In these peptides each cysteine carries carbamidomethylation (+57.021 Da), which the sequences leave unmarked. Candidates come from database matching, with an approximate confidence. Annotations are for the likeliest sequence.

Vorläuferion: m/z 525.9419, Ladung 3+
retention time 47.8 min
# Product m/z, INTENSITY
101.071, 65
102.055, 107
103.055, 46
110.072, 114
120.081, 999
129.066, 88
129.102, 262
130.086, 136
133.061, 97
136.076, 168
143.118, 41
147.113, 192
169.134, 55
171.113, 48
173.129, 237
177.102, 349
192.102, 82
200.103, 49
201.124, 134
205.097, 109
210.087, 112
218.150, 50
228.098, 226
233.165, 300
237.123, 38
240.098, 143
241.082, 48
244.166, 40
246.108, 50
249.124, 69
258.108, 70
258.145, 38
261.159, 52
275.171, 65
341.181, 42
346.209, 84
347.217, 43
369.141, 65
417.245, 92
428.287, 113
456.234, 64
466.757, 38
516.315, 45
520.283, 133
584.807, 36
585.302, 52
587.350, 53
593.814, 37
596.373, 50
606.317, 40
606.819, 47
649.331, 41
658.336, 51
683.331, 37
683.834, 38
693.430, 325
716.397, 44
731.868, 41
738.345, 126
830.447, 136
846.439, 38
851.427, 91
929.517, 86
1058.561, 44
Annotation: 101.071: immonium Q, 102.055: immonium E, 120.081: immonium F, 129.102: y1-H2O, 130.086: y1-NH3, 147.113: y1, 233.165: a2, 258.145: y2-NH3, 261.159: b2, 275.171: y2, 346.209: y3, 584.807: y10-H2O^2+, 585.302: y10-NH3^2+, 593.814: y10^2+, 649.331: y11-H2O^2+, 658.336: y11^2+, 731.868: y12^2+, 830.447: y7, 929.517: y8, 1058.561: y9
Sequence: LFEQEVAQREAQK
Estimated confidence: 99%
PTMs: none; Chemical formula: C68H110N20O23; Monoisotopic mass: 1574.8053 Da; Precursor error: -0.9 ppm; Bonds covered: 9 of 12; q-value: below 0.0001; Measured neutral mass: 1574.804 Da; Order not shown by the fragments: A7-E10
Probably mixed in: GFEEAVAAGAK (2+), giving 205.097: b2, 218.150: y2, 417.245: y5, 516.315: y6, 587.350: y7, 716.397: y8

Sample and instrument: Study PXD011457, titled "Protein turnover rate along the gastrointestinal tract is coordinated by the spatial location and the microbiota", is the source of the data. Biological source: Mus musculus. Experimental condition: fraction: SAX fraction pH 11. enzyme=trypsin. Ion dissociation was performed by HCD.